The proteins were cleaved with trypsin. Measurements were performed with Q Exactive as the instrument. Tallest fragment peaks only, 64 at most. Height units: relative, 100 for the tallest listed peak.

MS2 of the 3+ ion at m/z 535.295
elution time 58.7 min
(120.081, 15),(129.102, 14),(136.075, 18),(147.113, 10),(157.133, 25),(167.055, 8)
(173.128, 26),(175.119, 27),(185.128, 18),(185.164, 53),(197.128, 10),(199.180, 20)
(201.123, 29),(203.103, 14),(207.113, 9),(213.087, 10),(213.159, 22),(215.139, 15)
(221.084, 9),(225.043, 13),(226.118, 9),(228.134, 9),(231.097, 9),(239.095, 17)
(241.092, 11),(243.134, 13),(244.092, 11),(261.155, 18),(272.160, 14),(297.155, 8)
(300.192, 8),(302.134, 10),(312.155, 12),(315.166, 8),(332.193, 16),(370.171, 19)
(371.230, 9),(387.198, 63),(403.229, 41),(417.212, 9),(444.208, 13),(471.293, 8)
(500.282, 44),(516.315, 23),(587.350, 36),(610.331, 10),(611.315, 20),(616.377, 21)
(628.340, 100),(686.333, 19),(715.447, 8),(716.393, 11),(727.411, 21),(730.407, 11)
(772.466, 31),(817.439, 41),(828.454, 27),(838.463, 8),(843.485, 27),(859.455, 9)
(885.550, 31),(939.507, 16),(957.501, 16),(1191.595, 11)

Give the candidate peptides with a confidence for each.
1) VISIAYETVQLPDR (99%)

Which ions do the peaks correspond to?
628.340 y5+
387.198 y3+
185.164 a2+
500.282 y4+
828.454 y7+
175.119 y1+
213.159 b2+
727.411 y6+
611.315 y5-NH3+
370.171 y3-NH3+
136.075 Imm-Y
957.501 y8+
272.160 internal-SIA
1191.595 y10+
610.331 y5-H2O+
859.455 b8-H2O+
300.192 b3+

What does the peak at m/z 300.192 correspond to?
m/z 300.192 is due to b3+, that is, the first 3 residues (VIS), charge 1+.

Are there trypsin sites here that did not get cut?
It has none.

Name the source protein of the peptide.
Alanine dehydrogenase 2 (ald2, Q931P7), residues 111 to 124.

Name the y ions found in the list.
y1, y3, y4, y5, y6, y7, y8 and y10.